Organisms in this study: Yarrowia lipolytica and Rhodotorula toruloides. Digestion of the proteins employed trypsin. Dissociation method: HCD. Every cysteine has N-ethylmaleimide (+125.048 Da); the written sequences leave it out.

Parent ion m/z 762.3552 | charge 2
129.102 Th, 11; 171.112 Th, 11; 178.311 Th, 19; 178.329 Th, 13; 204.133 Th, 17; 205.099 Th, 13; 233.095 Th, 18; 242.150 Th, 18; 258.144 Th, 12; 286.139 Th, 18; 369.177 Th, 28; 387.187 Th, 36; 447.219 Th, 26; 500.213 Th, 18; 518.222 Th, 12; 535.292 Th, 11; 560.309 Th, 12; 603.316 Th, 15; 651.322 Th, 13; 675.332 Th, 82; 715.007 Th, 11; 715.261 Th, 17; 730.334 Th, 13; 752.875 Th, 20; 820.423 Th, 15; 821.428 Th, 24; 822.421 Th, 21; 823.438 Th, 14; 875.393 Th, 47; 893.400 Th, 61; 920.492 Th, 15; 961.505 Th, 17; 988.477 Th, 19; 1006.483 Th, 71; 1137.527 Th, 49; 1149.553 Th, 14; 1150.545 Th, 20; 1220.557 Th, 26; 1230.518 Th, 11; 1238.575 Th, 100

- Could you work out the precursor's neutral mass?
  1522.696 Da [(m/z − 1.00728) × 2].

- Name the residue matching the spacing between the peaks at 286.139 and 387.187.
  gap=101.048; residue=threonine (T); residue mass=101.048

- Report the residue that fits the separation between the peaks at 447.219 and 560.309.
  Taking the difference yields 113.090, in agreement with leucine or isoleucine (L/I), residue mass 113.084.

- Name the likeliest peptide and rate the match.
  DGITMLW[+31.9898]DLNEGK
Reliability: 90%

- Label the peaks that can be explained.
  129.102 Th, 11 y1-H2O; 171.112 Th, 11 internal-GI; 178.311 Th, 19 n/a; 178.329 Th, 13 n/a; 204.133 Th, 17 y2; 205.099 Th, 13 internal-TM-CO; 233.095 Th, 18 internal-TM; 242.150 Th, 18 n/a; 258.144 Th, 12 a3; 286.139 Th, 18 b3; 369.177 Th, 28 b4-H2O; 387.187 Th, 36 b4; 447.219 Th, 26 y4; 500.213 Th, 18 b5-H2O; 518.222 Th, 12 b5; 535.292 Th, 11 n/a; 560.309 Th, 12 y5; 603.316 Th, 15 n/a; 651.322 Th, 13 n/a; 675.332 Th, 82 y6; 715.007 Th, 11 n/a; 715.261 Th, 17 n/a; 730.334 Th, 13 n/a; 752.875 Th, 20 n/a; 820.423 Th, 15 n/a; 821.428 Th, 24 n/a; 822.421 Th, 21 n/a; 823.438 Th, 14 n/a; 875.393 Th, 47 y7-H2O; 893.400 Th, 61 y7; 920.492 Th, 15 n/a; 961.505 Th, 17 n/a; 988.477 Th, 19 y8-H2O; 1006.483 Th, 71 y8; 1137.527 Th, 49 y9; 1149.553 Th, 14 n/a; 1150.545 Th, 20 n/a; 1220.557 Th, 26 y10-H2O; 1230.518 Th, 11 n/a; 1238.575 Th, 100 y10

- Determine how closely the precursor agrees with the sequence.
  Against the calculated m/z of 762.3560, the error is -1.0 ppm.

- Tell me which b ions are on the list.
  b3, b4 and b5.

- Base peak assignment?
  The annotation at m/z 1238.575 is y10, which stands for the last 10 residues (TMLWDLNEGK), charge 1+.